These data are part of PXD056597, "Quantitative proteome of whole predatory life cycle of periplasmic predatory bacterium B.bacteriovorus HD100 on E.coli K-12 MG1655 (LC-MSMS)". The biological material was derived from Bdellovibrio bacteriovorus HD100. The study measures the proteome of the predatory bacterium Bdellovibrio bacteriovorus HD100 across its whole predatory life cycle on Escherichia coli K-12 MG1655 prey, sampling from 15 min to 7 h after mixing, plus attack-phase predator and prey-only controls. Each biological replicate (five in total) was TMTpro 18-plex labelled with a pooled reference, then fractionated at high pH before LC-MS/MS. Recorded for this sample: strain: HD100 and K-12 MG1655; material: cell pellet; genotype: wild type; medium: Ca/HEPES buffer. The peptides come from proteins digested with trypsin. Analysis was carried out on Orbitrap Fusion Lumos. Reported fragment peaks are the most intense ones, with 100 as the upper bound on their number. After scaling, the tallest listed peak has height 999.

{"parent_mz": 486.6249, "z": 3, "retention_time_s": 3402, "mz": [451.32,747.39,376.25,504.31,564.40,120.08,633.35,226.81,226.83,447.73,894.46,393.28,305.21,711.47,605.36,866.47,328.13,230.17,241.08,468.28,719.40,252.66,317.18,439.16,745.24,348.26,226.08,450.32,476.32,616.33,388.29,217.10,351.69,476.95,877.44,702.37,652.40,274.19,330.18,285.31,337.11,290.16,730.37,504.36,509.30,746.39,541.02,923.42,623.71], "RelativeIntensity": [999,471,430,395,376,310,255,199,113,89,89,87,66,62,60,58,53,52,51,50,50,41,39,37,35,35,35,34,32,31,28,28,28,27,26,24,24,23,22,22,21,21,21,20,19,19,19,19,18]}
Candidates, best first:
1. [+304.2071]-AQENFIK[+304.2071] | 99%
Modified residues: a TMTpro tag on the N-terminus and a TMTpro tag on K7
Matched intensity: 74%
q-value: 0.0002
From protein: FHA domain-containing protein (Bd0473, Q6MQJ3)
Neutral mass: 1456.853 Da
Order not fixed by the main ion series: none
Peak assignments: imm. F 120.08, intact tag 305.21, a1 348.26, b1 376.25, y1 451.32, a2 476.32, b2 504.31, y2 564.40, a3 605.36, b3-NH3 616.33, b3 633.35, y3 711.47, a4 719.40, b4-NH3 730.37, b4 747.39, a5 866.47, b5-NH3 877.44, b5 894.46